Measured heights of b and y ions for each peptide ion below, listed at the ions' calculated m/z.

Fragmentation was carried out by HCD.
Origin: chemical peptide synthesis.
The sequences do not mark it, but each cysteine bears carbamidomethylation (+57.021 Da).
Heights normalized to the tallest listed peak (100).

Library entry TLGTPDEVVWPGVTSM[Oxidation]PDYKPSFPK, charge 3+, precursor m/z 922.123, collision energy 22
147.113 : 2 <y1>
215.139 : 53 <b2>
244.166 : 7 <y2>
272.160 : 19 <b3>
373.208 : 81 <b4>
391.234 : 1 <y3>
433.742 : 2 <y7²⁺>
470.261 : 1 <b5>
539.782 : 6 <y9²⁺>
575.319 : 9 <y5>
585.288 : 2 <b6>
613.300 : 3 <y10²⁺>
656.816 : 4 <y11²⁺>
703.414 : 2 <y6>
707.340 : 7 <y12²⁺>
714.330 : 4 <b7>
756.874 : 1 <y13²⁺>
785.385 : 2 <y14²⁺>
813.399 : 6 <b8>
833.911 : 51 <y15²⁺>
866.477 : 5 <y7>
912.467 : 6 <b9>
926.951 : 38 <y16²⁺>
976.485 : 23 <y17²⁺>
1026.019 : 10 <y18²⁺>
1078.557 : 10 <y9>
1090.540 : 5 <y19²⁺>
1098.547 : 6 <b10>
1148.054 : 2 <y20²⁺>
1187.567 : 3 <b22²⁺>
1196.580 : 100 <y21²⁺>
1247.104 : 2 <y22²⁺>
1275.615 : 28 <y23²⁺>
1413.672 : 2 <y12>
1666.815 : 6 <y15>

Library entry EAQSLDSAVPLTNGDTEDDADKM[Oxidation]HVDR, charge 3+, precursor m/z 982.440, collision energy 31
175.119 : 24 <y1>
201.087 : 4 <b2>
290.146 : 9 <y2>
329.146 : 15 <b3>
389.214 : 6 <y3>
401.205 : 3 <y6²⁺>
416.178 : 9 <b4>
494.237 : 5 <y8²⁺>
526.273 : 12 <y4>
529.262 : 4 <b5>
551.751 : 1 <y9²⁺>
644.289 : 4 <b6>
673.309 : 7 <y5>
724.310 : 4 <y12²⁺>
731.321 : 2 <b7>
801.404 : 13 <y6>
810.334 : 4 <y14²⁺>
867.355 : 6 <y15²⁺>
901.426 : 3 <b9>
916.431 : 3 <y7>
917.879 : 17 <y16²⁺>
974.421 : 5 <y17²⁺>
987.468 : 9 <y8>
1022.947 : 100 <y18²⁺>
1072.482 : 14 <y19²⁺>
1102.495 : 7 <y9>
1108.000 : 4 <y20²⁺>
1151.516 : 6 <y21²⁺>
1209.030 : 11 <y22²⁺>
1210.524 : 2 <b23²⁺>
1217.521 : 5 <y10>
1265.572 : 2 <y23²⁺>
1309.088 : 4 <y24²⁺>
1346.564 : 3 <y11>
1447.612 : 6 <y12>
1562.639 : 2 <y13>
1619.660 : 3 <y14>
1733.703 : 3 <y15>
1834.751 : 1 <y16>

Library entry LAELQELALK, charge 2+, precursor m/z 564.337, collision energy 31
147.113 : 31 <y1>
185.128 : 100 <b2>
260.197 : 17 <y2>
314.171 : 56 <b3>
331.234 : 27 <y3>
351.213 : 6 <y6²⁺>
407.755 : 7 <y7²⁺>
427.255 : 8 <b4>
444.318 : 16 <y4>
472.277 : 4 <y8²⁺>
507.795 : 3 <y9²⁺>
555.314 : 17 <b5>
573.361 : 35 <y5>
701.419 : 65 <y6>
797.440 : 5 <b7>
814.503 : 67 <y7>
868.477 : 6 <b8>
943.546 : 98 <y8>
1014.583 : 53 <y9>

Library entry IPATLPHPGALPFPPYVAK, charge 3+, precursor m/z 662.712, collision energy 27
147.113 : 13 <y1>
211.144 : 22 <b2>
218.150 : 8 <y2>
282.181 : 8 <b3>
337.697 : 17 <y6²⁺>
383.229 : 10 <b4>
459.758 : 36 <y8²⁺>
478.272 : 79 <b10²⁺>
534.814 : 37 <b11²⁺>
628.856 : 36 <y12²⁺>
674.387 : 58 <y6>
730.425 : 25 <b7>
745.911 : 26 <y14²⁺>
802.453 : 19 <y15²⁺>
821.456 : 14 <y7>
852.977 : 45 <y16²⁺>
888.496 : 67 <y17²⁺>
918.508 : 100 <y8>
937.022 : 73 <y18²⁺>
955.536 : 22 <b10>
1068.620 : 12 <b11>
1256.704 : 18 <y12>

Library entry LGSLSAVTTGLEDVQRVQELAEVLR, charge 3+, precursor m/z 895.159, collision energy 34
171.113 : 19 <b2>
175.119 : 19 <y1>
258.145 : 45 <b3>
288.203 : 3 <y2>
371.229 : 6 <b4>
387.271 : 9 <y3>
458.261 : 4 <b5>
479.272 : 3 <y8²⁺>
516.314 : 2 <y4>
529.298 : 6 <b6>
587.351 : 3 <y5>
606.857 : 2 <y10²⁺>
628.366 : 3 <b7>
670.886 : 3 <y11²⁺>
700.435 : 7 <y6>
720.420 : 38 <y12²⁺>
777.934 : 12 <y13²⁺>
829.478 : 2 <y7>
842.455 : 9 <y14²⁺>
898.997 : 7 <y15²⁺>
927.508 : 36 <y16²⁺>
928.000 : 36 <b18²⁺>
957.536 : 4 <y8>
978.031 : 36 <y17²⁺>
1028.555 : 100 <y18²⁺>
1056.605 : 5 <y9>
1078.089 : 54 <y19²⁺>
1113.608 : 40 <y20²⁺>
1149.103 : 4 <b22²⁺>
1157.124 : 62 <y21²⁺>
1213.666 : 4 <y22²⁺>
1257.182 : 3 <y23²⁺>
1285.693 : 4 <y24²⁺>

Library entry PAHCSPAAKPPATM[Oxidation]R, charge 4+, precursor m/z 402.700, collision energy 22
153.582 : 1 <b3²⁺>
169.097 : 3 <b2>
233.597 : 13 <b4²⁺>
277.113 : 47 <b5²⁺>
296.150 : 2 <y5²⁺>
306.156 : 8 <b3>
307.485 : 1 <b9³⁺>
322.154 : 1 <y2>
325.639 : 4 <b6²⁺>
339.836 : 6 <b10³⁺>
344.676 : 25 <y6²⁺>
352.527 : 58 <y10³⁺>
361.158 : 5 <b7²⁺>
372.187 : 3 <b11³⁺>
381.538 : 4 <y11³⁺>
395.866 : 2 <b12³⁺>
396.677 : 1 <b8²⁺>
408.723 : 3 <y7²⁺>
423.202 : 4 <y3>
434.881 : 5 <y12³⁺>
444.242 : 6 <y8²⁺>
460.724 : 3 <b9²⁺>
466.187 : 4 <b4>
479.761 : 18 <y9²⁺>
480.568 : 1 <y13³⁺>
494.239 : 3 <y4>
504.247 : 9 <y14³⁺>
528.287 : 100 <y10²⁺>
553.219 : 14 <b5>
571.803 : 5 <y11²⁺>
591.292 : 8 <y5>
593.295 : 2 <b12²⁺>
651.818 : 1 <y12²⁺>
688.345 : 22 <y6>
721.309 : 2 <b7>
792.346 : 3 <b8>
816.440 : 1 <y7>

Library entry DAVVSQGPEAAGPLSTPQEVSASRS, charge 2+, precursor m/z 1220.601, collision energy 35
187.071 : 22 <b2>
262.151 : 6 <y2>
286.140 : 88 <b3>
349.183 : 17 <y3>
385.208 : 25 <b4>
420.220 : 17 <y4>
472.240 : 7 <b5>
507.252 : 50 <y5>
606.321 : 21 <y6>
657.320 : 14 <b7>
735.363 : 14 <y7>
892.445 : 11 <y18²⁺>
920.955 : 6 <y19²⁺>
954.453 : 7 <b10>
960.474 : 100 <y9>
1025.490 : 6 <b11>
1061.522 : 25 <y10>
1148.554 : 26 <y11>
1358.691 : 25 <y13>
1415.713 : 41 <y14>
1486.750 : 16 <y15>

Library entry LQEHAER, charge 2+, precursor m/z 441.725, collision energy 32
175.119 : 45 <y1>
242.150 : 26 <b2>
256.632 : 9 <y4²⁺>
375.199 : 25 <y3>
512.258 : 52 <y4>
641.300 : 100 <y5>
769.359 : 11 <y6>

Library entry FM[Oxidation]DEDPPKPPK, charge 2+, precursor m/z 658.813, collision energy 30
147.113 : 3 <y1>
244.166 : 12 <y2>
295.111 : 22 <b2>
332.213 : 1 <y6²⁺>
341.218 : 68 <y3>
410.138 : 10 <b3>
469.313 : 3 <y4>
537.234 : 1 <b9²⁺>
539.181 : 5 <b4>
566.366 : 3 <y5>
585.279 : 8 <y10²⁺>
654.208 : 28 <b5>
663.419 : 100 <y6>
778.446 : 6 <y7>
848.313 : 1 <b7>
907.488 : 5 <y8>
976.408 : 3 <b8>
1022.515 : 28 <y9>

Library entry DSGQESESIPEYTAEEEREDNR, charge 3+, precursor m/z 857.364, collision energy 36
175.119 : 13 <y1>
203.066 : 23 <b2>
260.088 : 4 <b3>
289.162 : 98 <y2>
345.170 : 1 <y5²⁺>
388.146 : 10 <b4>
404.189 : 6 <y3>
409.691 : 2 <y6²⁺>
474.212 : 3 <y7²⁺>
517.189 : 5 <b5>
533.231 : 5 <y4>
538.734 : 1 <y8²⁺>
574.252 : 3 <y9²⁺>
604.221 : 1 <b6>
624.776 : 3 <y10²⁺>
689.333 : 4 <y5>
706.308 : 13 <y11²⁺>
770.829 : 3 <y12²⁺>
818.375 : 5 <y6>
819.356 : 100 <y13²⁺>
875.898 : 9 <y14²⁺>
919.414 : 25 <y15²⁺>
947.418 : 2 <y7>
983.935 : 12 <y16²⁺>
1019.430 : 2 <b18²⁺>
1027.451 : 31 <y17²⁺>
1083.951 : 6 <b19²⁺>
1091.972 : 16 <y18²⁺>
1147.497 : 2 <y9>
1184.512 : 1 <y20²⁺>
1637.704 : 3 <y13>

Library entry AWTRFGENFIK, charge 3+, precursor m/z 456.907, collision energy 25
147.113 : 4 <y1>
258.124 : 9 <b2>
260.197 : 1 <y2>
481.728 : 1 <b8²⁺>
505.775 : 3 <y8²⁺>
515.273 : 1 <b4>
521.308 : 1 <y4>
556.298 : 100 <y9²⁺>
649.338 : 32 <y10²⁺>
650.351 : 5 <y5>
707.372 : 1 <y6>
854.441 : 1 <y7>
962.448 : 1 <b8>
1109.516 : 1 <b9>

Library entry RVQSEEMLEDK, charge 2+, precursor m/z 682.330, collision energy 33
147.113 : 66 <y1>
262.140 : 87 <y2>
391.182 : 19 <y3>
729.353 : 100 <b6>
860.393 : 95 <b7>
973.477 : 62 <b8>
1102.520 : 65 <b9>
1217.547 : 57 <b10>

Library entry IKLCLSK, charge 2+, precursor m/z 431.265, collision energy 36
147.113 : 32 <y1>
234.145 : 57 <y2>
242.186 : 14 <b2>
347.229 : 41 <y3>
355.270 : 5 <b3>
374.723 : 17 <y6²⁺>
507.260 : 58 <y4>
515.301 : 11 <b4>
620.344 : 100 <y5>
748.439 : 48 <y6>

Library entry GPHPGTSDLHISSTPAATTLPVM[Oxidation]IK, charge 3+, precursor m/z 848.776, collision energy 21
274.135 : 6 <b6²⁺>
292.140 : 27 <b3>
500.236 : 27 <b10²⁺>
556.778 : 40 <b11²⁺>
579.334 : 28 <y11²⁺>
600.294 : 26 <b12²⁺>
603.353 : 27 <y5>
643.810 : 15 <b13²⁺>
694.334 : 100 <b14²⁺>
716.438 : 13 <y6>
749.321 : 11 <b8>
778.379 : 11 <b16²⁺>
813.897 : 28 <b17²⁺>
817.485 : 7 <y7>
898.503 : 12 <y17²⁺>
914.945 : 12 <b19²⁺>
918.533 : 12 <y8>
971.487 : 17 <b20²⁺>
989.570 : 9 <y9>
1127.093 : 36 <y22²⁺>
1157.660 : 88 <y11>
1258.708 : 8 <y12>
1345.740 : 8 <y13>
1387.660 : 15 <b14>
1432.772 : 16 <y14>